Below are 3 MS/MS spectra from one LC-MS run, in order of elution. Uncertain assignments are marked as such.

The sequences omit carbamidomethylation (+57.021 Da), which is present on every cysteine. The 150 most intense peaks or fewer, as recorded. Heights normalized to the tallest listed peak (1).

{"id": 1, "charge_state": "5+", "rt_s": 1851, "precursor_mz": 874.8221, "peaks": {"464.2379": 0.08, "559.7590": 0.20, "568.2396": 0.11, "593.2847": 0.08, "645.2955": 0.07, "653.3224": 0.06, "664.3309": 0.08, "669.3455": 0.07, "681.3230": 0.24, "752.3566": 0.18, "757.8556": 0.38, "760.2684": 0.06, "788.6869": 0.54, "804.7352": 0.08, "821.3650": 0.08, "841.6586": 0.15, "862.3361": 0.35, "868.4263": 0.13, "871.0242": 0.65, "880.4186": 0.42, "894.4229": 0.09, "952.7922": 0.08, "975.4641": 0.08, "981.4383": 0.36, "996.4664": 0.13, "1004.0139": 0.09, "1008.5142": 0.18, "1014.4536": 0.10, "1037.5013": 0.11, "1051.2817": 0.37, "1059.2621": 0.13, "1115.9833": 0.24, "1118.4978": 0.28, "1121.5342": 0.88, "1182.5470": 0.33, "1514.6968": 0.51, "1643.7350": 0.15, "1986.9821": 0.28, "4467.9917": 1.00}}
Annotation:
* 464.2379 = y(4)
* 559.7590 = y(10)++
* 568.2396 = b(5)
* 593.2847 = y(5)
* 669.3455 = b(18)+++
* 681.3230 = b(6)
* 752.3566 = b(7)
* 757.8556 = y(14)++
* 788.6869 = y(21)+++
* 871.0242 = precursor-H2O^5
* 880.4186 = b(8)
* 894.4229 = y(8)
* 981.4383 = y(9)
* 1008.5142 = b(9)
* 1118.4978 = y(10)
* 1182.5470 = y(21)++
* 1514.6968 = y(14)
* 1643.7350 = y(15)
Candidate peptides:
1. HSVDEIAQKPIIDTSEKNPM[Oxidation]ETFVEPEAVHSSVDESTEK isolated at M+1	65%
2. HSVDEIAQKPIIDTSEKN[Deamidated]PM[Oxidation]ETFVEPEAVHSSVDESTEK	20%

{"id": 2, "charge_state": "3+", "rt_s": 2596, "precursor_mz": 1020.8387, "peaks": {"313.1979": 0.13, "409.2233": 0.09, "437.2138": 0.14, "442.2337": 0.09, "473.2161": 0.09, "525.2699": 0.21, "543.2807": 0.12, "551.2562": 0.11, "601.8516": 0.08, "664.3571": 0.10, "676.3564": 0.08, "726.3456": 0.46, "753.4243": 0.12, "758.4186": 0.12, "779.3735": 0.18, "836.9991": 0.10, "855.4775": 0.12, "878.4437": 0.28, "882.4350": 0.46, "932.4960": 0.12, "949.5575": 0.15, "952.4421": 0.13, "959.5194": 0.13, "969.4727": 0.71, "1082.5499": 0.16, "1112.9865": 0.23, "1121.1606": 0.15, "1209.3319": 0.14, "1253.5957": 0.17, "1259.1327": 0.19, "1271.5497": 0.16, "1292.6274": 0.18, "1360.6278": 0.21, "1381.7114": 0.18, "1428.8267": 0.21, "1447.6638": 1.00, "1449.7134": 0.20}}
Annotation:
* 442.2337 = b(4)
* 525.2699 = y(4)
* 543.2807 = b(5)
* 726.3456 = y(6)
* 753.4243 = b(7)
* 882.4350 = y(8)
* 949.5575 = b(9)-H2O
* 952.4421 = y(9)-NH3
* 969.4727 = y(9)
* 1082.5499 = y(10)
* 1360.6278 = y(12)
* 1447.6638 = y(13)
Candidate peptides:
1. VNVETPITLEEESAVSDYLSGVSNYQSK isolated at M+2	90%

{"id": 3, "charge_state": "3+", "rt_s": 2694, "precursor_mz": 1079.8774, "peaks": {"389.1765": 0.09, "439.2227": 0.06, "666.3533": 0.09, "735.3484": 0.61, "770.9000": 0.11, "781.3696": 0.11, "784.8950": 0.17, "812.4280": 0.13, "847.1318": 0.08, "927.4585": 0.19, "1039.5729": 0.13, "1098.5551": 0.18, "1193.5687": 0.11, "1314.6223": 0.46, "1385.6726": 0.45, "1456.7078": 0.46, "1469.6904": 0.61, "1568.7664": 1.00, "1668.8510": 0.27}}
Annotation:
* 439.2227 = y(3)
* 666.3533 = y(5)
* 735.3484 = b(13)++
* 781.3696 = y(6)
* 784.8950 = b(14)++
* 812.4280 = b(7)
* 1039.5729 = b(9)
* 1098.5551 = y(9)
* 1314.6223 = y(11)
* 1385.6726 = y(12)
* 1456.7078 = y(13)
* 1469.6904 = b(13)
* 1568.7664 = b(14)
* 1668.8510 = y(15)
Candidate peptides:
1. LAEVYHVNLEEGDVVIAATDGLFDNLYEK isolated at M+1	90%

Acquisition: The sample is from Arabidopsis thaliana. The sample: strain: Col-0; time: 2.5 weeks growth; medium: soil, 16 hour photoperiod. Digestion: trypsin. The experiment used Q Exactive as its mass spectrometer.